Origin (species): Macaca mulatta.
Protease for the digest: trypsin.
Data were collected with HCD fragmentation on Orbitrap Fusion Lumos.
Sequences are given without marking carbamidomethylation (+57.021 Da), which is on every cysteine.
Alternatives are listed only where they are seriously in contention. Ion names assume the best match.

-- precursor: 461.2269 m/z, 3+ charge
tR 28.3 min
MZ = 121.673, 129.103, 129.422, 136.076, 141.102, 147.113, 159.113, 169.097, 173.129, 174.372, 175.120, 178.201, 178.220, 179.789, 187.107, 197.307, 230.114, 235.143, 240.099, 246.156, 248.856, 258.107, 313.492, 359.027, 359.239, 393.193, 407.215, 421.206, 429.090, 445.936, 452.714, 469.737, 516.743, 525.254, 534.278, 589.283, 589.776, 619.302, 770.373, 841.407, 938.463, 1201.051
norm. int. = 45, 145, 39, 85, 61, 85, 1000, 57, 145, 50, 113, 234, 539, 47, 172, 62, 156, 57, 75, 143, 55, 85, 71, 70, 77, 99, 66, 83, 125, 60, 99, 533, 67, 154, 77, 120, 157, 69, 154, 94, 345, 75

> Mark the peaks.
159.113 a2 | 169.097 b2-H2O | 175.120 y1 | 187.107 b2 | 230.114 QE-CO internal | 240.099 QE-H2O internal | 246.156 y2 | 258.107 QE internal | 359.239 y3 | 421.206 y7 2+ | 469.737 y8 2+ | 525.254 y9-H2O 2+ | 589.283 y10-H2O 2+ | 589.776 y10-NH3 2+ | 770.373 y6 | 841.407 y7 | 938.463 y8

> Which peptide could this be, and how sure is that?
SVQEPANCHLAR, probability 99%

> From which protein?
Serotransferrin (TF, F7DHR8), residues 589 to 600.

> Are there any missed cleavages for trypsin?
Zero.

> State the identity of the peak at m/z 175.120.
The signal at m/z 175.120 is annotated y1: the last residue (R), charge 1+.

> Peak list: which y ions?
y1, y2, y3, y6, y7 and y8.